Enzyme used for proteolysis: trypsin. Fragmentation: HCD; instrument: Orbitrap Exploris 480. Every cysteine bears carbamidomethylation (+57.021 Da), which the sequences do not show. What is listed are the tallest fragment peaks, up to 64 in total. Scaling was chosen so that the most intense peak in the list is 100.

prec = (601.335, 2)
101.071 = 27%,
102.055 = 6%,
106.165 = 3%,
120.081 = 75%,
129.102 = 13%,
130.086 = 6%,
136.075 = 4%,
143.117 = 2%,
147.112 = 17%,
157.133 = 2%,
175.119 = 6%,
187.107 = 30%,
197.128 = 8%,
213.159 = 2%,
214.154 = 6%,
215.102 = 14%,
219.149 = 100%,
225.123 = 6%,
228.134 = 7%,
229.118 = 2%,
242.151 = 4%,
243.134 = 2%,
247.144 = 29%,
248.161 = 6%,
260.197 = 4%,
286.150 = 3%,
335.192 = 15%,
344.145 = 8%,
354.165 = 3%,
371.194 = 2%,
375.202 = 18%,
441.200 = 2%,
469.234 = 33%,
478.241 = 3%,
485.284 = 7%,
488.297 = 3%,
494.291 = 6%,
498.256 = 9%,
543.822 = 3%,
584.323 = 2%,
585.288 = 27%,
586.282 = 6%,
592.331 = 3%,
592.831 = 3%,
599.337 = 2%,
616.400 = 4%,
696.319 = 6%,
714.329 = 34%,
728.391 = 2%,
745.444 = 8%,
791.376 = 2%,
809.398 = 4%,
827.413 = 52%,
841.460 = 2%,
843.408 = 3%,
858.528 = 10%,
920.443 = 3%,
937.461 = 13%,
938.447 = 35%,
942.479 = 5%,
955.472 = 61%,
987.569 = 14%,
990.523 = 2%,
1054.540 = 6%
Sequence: DVELEKEVLK (confidence 99%)
Chemical formula: C53H92N12O19
Calculated monoisotopic mass: 1200.6602 Da
Order not shown by the fragments: K6-E7
Peak identities: 187.107: a2; 147.112: y1; 215.102: b2; 987.569: y8; 129.102: y1-H2O; 858.528: y7; 745.444: y6; 344.145: b3; 485.284: y8-H2O++; 102.055: imm E; 494.291: y8++; 130.086: y1-NH3; 942.479: b8; 616.400: y5; 260.197: y2; 843.408: b7; 592.831: prec-H2O++ isotope; 592.331: prec-H2O++; 543.822: y9++
Further peaks fit a co-eluting peptide: FVQLESYSTK, charge 2, m/z 601.31; its peaks: 247.144: b2; 248.161: y2; 335.192: y3; 375.202: b3; 498.256: y4; 585.288: y5; 714.329: y6; 827.413: y7; 955.472: y8; 1054.540: y9